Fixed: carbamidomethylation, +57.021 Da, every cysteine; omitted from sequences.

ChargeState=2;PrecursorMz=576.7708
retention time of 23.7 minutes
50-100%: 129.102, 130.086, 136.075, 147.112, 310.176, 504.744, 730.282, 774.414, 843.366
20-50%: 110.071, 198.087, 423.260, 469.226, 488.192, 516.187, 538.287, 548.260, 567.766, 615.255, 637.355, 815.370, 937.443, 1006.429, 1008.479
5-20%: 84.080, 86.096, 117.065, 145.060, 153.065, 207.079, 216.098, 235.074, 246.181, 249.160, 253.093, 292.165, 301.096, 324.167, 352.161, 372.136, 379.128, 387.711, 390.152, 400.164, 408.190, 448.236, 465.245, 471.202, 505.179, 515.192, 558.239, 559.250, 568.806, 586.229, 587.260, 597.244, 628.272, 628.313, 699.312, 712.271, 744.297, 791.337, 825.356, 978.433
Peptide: GSAM[Dioxidation]HVDLYK, probability 90%
PTMs: dioxidation on M4
Calculated monoisotopic mass: 1151.5281 Da
Intensity explained: 90%
Bond coverage: 9 of 9
Identified fragments: 147.112 -> y1, 310.176 -> y2, 423.260 -> y3, 538.287 -> y4, 637.355 -> y5, 774.414 -> y6, 387.711 -> y6(2+), 937.443 -> y7, 469.226 -> y7(2+), 1008.479 -> y8, 504.744 -> y8(2+), 548.260 -> y9(2+), 145.060 -> b2, 216.098 -> b3, 379.128 -> b4, 516.187 -> b5, 615.255 -> b6, 730.282 -> b7, 843.366 -> b8, 1006.429 -> b9, 129.102 -> y1-H2O, 130.086 -> y1-NH3, 292.165 -> y2-H2O, 198.087 -> b3-H2O, 597.244 -> b6-H2O, 712.271 -> b7-H2O, 825.356 -> b8-H2O, 117.065 -> a2, 488.192 -> a5, 587.260 -> a6, 815.370 -> a8, 978.433 -> a9, 567.766 -> precursor-H2O(2+), 207.079 -> internal AM[Dioxidation]-CO, 235.074 -> internal AM[Dioxidation], 301.096 -> internal M[Dioxidation]H, 352.161 -> internal HVD, 372.136 -> internal AM[Dioxidation]H, 400.164 -> internal M[Dioxidation]HV, 465.245 -> internal HVDL, 471.202 -> internal AM[Dioxidation]HV, 515.192 -> internal M[Dioxidation]HVD, 84.080 -> immonium K-NH3, 86.096 -> immonium L/I, 110.071 -> immonium H, 136.075 -> immonium Y

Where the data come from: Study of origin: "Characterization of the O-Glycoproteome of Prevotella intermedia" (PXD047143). The sample was sourced from Prevotella intermedia ATCC 25611 = DSM 20706. Sample conditions: strain: ATCC 25611. Proteolytic enzyme: trypsin. Instrument: Orbitrap Fusion Lumos.